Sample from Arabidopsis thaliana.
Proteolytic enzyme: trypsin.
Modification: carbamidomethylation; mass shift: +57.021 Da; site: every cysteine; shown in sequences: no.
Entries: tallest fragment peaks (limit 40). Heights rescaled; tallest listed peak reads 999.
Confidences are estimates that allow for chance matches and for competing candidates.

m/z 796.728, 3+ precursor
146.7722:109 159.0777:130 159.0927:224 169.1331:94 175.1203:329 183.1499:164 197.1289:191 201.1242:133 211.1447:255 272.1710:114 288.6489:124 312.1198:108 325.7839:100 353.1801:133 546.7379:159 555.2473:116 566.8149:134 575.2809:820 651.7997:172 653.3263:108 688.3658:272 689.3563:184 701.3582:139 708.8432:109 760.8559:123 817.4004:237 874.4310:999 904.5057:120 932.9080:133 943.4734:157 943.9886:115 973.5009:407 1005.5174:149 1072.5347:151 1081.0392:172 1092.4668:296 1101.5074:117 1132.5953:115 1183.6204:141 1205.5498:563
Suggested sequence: LDFQSDDRDLPLVGEIPSSER (90%)
Mods: none | Chemical formula: C102H162N28O38 | Calculated monoisotopic mass: 2387.1605 Da | Intensity explained: 57% | Precursor neutral mass: 2387.162 Da | Order taken from the database: L1-D9, P17-E20
Peaks accounted for:
175.1203: y1 +R
575.2809: y5
688.3658: y6 +I
817.4004: y7 +E
874.4310: y8 +G
973.5009: y9 +V
1092.4668: b9
546.7379: b9++
1205.5498: b10 +L
651.7997: b11++ +P
201.1242: a2
183.1499: internal-LP-CO
211.1447: internal-LP